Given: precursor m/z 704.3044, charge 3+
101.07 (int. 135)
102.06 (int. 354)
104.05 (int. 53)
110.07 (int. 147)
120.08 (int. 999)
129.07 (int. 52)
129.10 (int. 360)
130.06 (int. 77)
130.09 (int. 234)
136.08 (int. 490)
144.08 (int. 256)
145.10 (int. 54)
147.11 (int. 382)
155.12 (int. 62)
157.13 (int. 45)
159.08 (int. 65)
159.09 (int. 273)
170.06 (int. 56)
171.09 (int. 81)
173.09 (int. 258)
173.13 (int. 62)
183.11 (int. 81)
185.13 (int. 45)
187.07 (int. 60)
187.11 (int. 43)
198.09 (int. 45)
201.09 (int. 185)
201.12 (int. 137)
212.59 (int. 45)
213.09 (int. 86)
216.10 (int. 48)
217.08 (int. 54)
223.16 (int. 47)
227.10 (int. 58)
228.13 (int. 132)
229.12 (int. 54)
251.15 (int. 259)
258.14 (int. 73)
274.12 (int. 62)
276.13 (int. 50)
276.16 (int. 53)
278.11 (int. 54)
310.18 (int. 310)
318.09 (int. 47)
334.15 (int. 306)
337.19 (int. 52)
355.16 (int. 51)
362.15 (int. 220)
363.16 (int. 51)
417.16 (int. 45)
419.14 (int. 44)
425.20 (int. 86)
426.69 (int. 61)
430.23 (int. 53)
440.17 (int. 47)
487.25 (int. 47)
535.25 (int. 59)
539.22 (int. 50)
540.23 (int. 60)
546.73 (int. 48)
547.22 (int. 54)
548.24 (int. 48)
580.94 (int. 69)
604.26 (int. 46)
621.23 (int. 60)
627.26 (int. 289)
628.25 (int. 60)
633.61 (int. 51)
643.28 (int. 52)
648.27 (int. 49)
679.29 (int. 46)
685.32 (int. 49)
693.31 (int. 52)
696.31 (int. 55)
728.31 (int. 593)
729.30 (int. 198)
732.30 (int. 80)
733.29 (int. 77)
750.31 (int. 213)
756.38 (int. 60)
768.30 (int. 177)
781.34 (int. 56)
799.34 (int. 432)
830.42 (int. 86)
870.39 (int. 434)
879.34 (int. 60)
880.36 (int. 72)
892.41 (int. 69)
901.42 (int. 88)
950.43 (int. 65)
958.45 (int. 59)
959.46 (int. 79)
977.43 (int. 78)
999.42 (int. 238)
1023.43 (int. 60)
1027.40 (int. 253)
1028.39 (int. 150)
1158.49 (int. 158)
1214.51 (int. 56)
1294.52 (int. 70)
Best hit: WANYNTFGSAEAATSDDYK
Reliability: very high, 99%
Molecular formula: C93H127N23O34; Precursor mass error: -0.1 ppm; Intensity explained: 55%; Neutral mass: 2109.891 Da
Fragment annotation: 102.06 (imm(E)), 120.08 (imm(F)), 129.10 (y1-H2O), 130.09 (y1-NH3), 136.08 (imm(Y)), 145.10 (int. AT-CO), 147.11 (y1), 159.08 (int. SA), 159.09 (imm(W)), 173.09 (int. AT), 198.09 (int. NT-H2O), 201.09 (int. AE), 216.10 (int. NT), 278.11 (int. NY), 310.18 (y2), 318.09 (int. SDD), 419.14 (int. TSDD), 425.20 (y3), 426.69 (y8-H2O++), 540.23 (y4), 627.26 (y5), 728.31 (y6), 732.30 (b6-H2O), 733.29 (b6-NH3), 750.31 (b6), 781.34 (y7-H2O), 799.34 (y7), 870.39 (y8), 880.36 (b7-NH3), 999.42 (y9), 1023.43 (b9-H2O), 1214.51 (y12)

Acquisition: Species of origin: Homo sapiens. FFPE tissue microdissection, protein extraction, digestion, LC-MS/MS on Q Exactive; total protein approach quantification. Recorded for this sample: material: colorectal tissue, microdissected cells (FFPE); clinical group: normal mucosa. The method of fragmentation was HCD.